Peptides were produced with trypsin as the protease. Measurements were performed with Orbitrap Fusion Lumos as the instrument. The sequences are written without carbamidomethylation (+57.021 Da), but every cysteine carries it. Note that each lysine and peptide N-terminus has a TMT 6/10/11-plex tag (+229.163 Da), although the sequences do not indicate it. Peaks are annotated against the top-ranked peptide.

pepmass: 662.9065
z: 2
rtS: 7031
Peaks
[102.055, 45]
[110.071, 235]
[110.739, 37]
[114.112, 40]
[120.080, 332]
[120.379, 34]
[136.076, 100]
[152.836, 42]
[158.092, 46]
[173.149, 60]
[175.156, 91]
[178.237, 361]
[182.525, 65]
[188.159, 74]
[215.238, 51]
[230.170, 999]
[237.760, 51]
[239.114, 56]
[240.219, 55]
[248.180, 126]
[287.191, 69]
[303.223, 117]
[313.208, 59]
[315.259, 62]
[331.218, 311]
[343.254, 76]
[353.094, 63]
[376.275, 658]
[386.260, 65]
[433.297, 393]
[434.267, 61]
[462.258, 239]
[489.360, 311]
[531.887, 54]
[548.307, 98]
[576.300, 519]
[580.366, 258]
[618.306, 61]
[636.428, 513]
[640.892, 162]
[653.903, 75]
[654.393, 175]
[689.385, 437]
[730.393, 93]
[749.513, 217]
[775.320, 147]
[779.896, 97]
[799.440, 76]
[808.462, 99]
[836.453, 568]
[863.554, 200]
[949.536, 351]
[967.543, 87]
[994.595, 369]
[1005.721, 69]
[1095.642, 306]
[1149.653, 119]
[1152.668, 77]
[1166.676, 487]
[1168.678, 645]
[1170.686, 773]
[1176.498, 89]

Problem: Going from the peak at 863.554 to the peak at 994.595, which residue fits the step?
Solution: Difference 131.041, in line with methionine (M) (residue mass 131.040).

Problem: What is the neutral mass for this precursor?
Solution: Computed: 1323.798 Da. Method: (m/z − 1.00728) × 2.

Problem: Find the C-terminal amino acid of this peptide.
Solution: The residue is lysine (K).

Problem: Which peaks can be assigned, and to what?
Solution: y1 (376.275), y2 (489.360), y3 (636.428), y4 (749.513), y5 (863.554), y6 (994.595), b1 (331.218), b2 (462.258), b3 (576.300), b4 (689.385), b5 (836.453), b6 (949.536), a1 (303.223), a2 (434.267), a3 (548.307), a5 (808.462), precursor-H2O++ (653.903), precursor-NH3++ (654.393), Imm-F (120.080), cleaved tag (230.170)

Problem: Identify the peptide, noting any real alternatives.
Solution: TMNIFLK
Posterior probability: 0.99

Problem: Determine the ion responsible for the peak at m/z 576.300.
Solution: At m/z 576.300: b3, corresponding to the first 3 residues (TMN), charge 1+.

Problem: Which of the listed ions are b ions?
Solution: b1, b2, b3, b4, b5 and b6.

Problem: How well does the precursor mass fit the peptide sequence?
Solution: Referenced to the computed m/z of 662.9068, the error is -0.4 ppm.